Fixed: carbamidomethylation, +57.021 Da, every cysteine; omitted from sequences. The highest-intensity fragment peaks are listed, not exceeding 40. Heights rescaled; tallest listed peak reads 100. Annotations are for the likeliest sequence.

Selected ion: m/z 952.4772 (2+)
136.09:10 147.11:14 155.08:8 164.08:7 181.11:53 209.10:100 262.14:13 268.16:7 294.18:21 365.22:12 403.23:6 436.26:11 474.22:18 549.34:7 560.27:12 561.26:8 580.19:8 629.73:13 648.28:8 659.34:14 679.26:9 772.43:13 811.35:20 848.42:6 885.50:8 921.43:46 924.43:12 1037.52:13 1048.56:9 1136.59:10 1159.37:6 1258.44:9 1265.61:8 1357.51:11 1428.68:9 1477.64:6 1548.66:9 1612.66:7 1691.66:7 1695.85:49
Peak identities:
y1: 147.11
int. PG: 155.08
a2: 181.11
b2: 209.10
y2: 262.14
int. PGL: 268.16
y4: 474.22
int. PGLYE: 560.27
y5: 561.26
y6: 648.28
int. PGLYEV: 659.34
y7: 811.35
y15++: 848.42
y8: 924.43
y9: 1037.52
y10: 1136.59
y12: 1428.68
y15: 1695.85
First choice: HAPGLYEVIIYSSPDDK
Chance of being right: 0.99
Elemental formula: C87H130N20O28
Calculated mass: 1902.9363 Da
Bonds covered: 11 of 16
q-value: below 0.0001
From protein: Syncrip, isoform J (Syp, A0A0B4KHT5)
Taxon: Drosophila melanogaster

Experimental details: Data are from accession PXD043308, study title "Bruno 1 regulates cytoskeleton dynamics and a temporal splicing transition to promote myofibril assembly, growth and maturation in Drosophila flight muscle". Organism(s): Drosophila melanogaster. Dissected flight muscle (30 flies per sample) processed with iST kit (trypsin); peptides separated on 25 cm C18 nanoLC column, 100 min gradient; Q Exactive HF, data-dependent top-10 acquisition, label-free. Sample details: material: flight muscle. The enzyme used for digestion was trypsin. Peptides were fragmented with HCD and the spectra were recorded on Q Exactive HF.